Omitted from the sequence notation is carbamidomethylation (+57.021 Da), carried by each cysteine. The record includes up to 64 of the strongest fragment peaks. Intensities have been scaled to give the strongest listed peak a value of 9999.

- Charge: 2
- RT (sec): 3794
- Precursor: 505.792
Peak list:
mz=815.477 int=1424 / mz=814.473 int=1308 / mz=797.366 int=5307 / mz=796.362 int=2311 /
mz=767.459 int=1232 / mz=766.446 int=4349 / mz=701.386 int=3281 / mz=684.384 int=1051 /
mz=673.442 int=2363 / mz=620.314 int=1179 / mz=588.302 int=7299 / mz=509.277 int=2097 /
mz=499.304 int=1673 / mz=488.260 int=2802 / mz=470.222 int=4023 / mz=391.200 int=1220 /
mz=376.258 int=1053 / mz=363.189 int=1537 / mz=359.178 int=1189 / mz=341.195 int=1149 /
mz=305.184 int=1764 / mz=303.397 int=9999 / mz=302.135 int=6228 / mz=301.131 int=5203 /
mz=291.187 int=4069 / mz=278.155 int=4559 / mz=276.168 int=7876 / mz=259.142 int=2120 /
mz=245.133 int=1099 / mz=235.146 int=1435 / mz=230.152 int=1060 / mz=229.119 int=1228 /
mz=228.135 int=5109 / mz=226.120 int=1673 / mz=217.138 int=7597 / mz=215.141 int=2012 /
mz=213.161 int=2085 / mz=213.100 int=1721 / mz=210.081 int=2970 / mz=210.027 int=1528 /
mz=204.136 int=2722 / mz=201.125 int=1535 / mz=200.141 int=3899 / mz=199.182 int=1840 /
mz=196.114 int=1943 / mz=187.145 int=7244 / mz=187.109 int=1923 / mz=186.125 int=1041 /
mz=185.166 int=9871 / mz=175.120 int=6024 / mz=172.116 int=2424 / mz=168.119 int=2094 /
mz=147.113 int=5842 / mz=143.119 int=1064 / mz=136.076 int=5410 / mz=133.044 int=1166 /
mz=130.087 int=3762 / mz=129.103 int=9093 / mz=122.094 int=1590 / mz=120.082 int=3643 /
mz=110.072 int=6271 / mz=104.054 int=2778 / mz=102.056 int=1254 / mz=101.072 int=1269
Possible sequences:
#1 MINYITKK, likely
Measured neutral mass: 1009.569 Da
Fragment annotation: 104.054 = imm. M | 129.103 = y1-H2O | 130.087 = y1-NH3 | 136.076 = imm. Y | 147.113 = y1 | 217.138 = a2 | 245.133 = b2 | 359.178 = b3 | 376.258 = y3 | 766.446 = y6

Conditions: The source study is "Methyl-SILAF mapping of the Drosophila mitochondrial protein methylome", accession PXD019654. The sample is from Drosophila melanogaster. Proteolytic enzyme: trypsin. Method used for fragmentation: HCD.